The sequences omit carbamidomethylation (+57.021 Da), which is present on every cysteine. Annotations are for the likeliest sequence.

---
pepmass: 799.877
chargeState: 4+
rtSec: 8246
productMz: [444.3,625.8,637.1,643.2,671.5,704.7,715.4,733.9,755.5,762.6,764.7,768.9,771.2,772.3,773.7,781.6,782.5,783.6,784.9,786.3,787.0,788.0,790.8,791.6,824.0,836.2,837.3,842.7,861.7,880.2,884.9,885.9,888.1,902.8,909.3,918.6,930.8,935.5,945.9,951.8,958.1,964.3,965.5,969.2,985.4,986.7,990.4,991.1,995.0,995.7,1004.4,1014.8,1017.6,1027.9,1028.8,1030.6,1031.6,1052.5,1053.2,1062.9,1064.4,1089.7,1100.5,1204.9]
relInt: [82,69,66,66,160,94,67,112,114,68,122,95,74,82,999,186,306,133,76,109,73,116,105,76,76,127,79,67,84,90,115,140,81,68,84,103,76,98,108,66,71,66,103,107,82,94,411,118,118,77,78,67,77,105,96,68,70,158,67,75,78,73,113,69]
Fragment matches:
444.3 → y4
773.7 → y7
969.2 → b19²⁺
990.4 → y28³⁺
1031.6 → y19²⁺
Rank 1: NLGIHVASPVFDGANDDDVWSTIEEAGMAR[Label:13C(6)15N(4)]
Assignment confidence: 30%
Not ruled out: none of these (70%)
Precursor neutral mass: 3195.479 Da

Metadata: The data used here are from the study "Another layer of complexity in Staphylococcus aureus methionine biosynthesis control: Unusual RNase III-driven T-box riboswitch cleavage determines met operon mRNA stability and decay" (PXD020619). Sample origin: Staphylococcus aureus subsp. aureus str. Newman. The digesting enzyme was trypsin. Dissociation method: CID. Low-resolution MS/MS; allow 0.5 m/z on fragment masses.